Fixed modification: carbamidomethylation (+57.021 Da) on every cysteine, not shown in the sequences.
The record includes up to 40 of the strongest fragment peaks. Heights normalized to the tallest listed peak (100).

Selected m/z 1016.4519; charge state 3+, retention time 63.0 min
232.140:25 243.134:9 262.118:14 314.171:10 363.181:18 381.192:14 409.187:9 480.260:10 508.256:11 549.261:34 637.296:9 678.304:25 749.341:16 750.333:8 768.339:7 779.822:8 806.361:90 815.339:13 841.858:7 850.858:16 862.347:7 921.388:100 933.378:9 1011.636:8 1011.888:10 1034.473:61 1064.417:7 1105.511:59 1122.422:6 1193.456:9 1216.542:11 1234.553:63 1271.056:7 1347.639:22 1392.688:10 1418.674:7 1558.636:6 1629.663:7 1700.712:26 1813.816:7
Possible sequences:
- GFGFVEMSSDKEEDAAIEALDGAEWMGR, probability 99%
Mods: none
Molecular formula: C131H195N33O47S2
Theoretical neutral mass: 3046.3325 Da
Precursor mass error: +0.5 ppm
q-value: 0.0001
Taxon: Synechocystis sp.
Measured neutral mass: 3046.334 Da
Residues the ladder does not order: G1-G3, S8-D14, G27-R28
Annotation: 921.388 is y8, 806.361 is y7, 1234.553 is y11, 1034.473 is y9, 1105.511 is y10, 549.261 is y4, 1700.712 is b16, 678.304 is y5, 232.140 is y2, 1347.639 is y12, 363.181 is y3, 850.858 is b16 2+, 749.341 is y6, 381.192 is a4, 262.118 is b3, 815.339 is b15 2+, 1216.542 is y11-H2O, 508.256 is b5, 314.171 is AIE internal, 480.260 is a5, 243.134 is IE internal, 409.187 is b4, 637.296 is b6, 779.822 is b14 2+, 750.333 is b7-H2O, 841.858 is b16-H2O 2+, 1629.663 is b15, 768.339 is b7, 1418.674 is y13, 1558.636 is b14

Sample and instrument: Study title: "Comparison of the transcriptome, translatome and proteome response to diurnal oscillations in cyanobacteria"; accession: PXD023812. Organism(s): Synechocystis sp. PCC 6803 substr. GT-I. Sample details: strain: PCC 6803 substrain GT-I; material: cells; medium: BG-11; setting: turbidostat photobioreactor, artificial day-night light regime, 7% CO2. Protease for the digest: trypsin. Instrument used: Q Exactive HF. Fragmentation used: HCD.